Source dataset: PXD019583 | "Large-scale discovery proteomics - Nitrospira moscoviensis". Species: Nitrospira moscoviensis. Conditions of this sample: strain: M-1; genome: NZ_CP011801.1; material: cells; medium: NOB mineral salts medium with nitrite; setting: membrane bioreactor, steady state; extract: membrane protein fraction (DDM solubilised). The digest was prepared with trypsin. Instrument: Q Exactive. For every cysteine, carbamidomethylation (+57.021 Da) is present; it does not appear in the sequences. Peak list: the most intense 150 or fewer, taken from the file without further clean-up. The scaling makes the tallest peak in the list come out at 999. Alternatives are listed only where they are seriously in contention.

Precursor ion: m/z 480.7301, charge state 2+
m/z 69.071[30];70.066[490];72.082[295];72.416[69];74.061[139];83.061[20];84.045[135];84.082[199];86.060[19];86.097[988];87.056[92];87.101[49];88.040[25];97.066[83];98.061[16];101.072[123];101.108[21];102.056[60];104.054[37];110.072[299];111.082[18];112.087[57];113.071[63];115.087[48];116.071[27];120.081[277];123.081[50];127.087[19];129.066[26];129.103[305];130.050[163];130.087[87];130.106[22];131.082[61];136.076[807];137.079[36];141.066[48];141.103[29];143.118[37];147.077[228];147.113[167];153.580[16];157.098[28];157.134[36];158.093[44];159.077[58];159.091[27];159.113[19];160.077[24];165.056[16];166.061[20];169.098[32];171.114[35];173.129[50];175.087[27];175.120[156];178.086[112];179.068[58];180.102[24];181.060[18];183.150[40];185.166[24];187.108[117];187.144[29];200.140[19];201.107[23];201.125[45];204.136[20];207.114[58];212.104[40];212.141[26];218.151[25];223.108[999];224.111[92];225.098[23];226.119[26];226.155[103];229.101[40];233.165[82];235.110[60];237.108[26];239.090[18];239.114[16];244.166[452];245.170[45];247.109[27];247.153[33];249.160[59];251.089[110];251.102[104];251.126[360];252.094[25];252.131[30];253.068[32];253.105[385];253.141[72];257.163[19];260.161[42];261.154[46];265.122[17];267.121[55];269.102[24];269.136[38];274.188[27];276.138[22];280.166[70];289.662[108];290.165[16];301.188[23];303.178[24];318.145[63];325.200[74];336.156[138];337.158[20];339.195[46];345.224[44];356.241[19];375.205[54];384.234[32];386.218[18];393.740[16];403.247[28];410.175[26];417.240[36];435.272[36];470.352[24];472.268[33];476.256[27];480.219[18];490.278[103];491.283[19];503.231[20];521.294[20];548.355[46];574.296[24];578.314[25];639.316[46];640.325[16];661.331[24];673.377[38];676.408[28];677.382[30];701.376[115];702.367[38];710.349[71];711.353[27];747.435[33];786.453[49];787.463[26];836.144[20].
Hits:
1. SYAYTMPK (0.99)
Molecular formula: C44H65N9O13S
Error: +3.5 ppm
Matched intensity: 37%
Bonds covered: 6 of 7
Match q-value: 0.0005
Species: Nitrospira moscoviensis
Marked peaks:
70.066  P immonium
74.061  T immonium
84.082  K-NH3 immonium
101.108  K immonium
104.054  M immonium
129.103  y1-H2O
130.087  y1-NH3
130.106  y1-H2O iso1
136.076  Y immonium
137.079  Y immonium iso1
147.113  y1
223.108  a2
224.111  a2 iso1
226.155  y2-H2O
244.166  y2
245.170  y2 iso1
251.102  b2
318.145  int. AYT-H2O
336.156  int. AYT
337.158  int. AYT iso1
375.205  y3
476.256  y4
639.316  y5
640.325  y5 iso1
710.349  y6
711.353  y6 iso1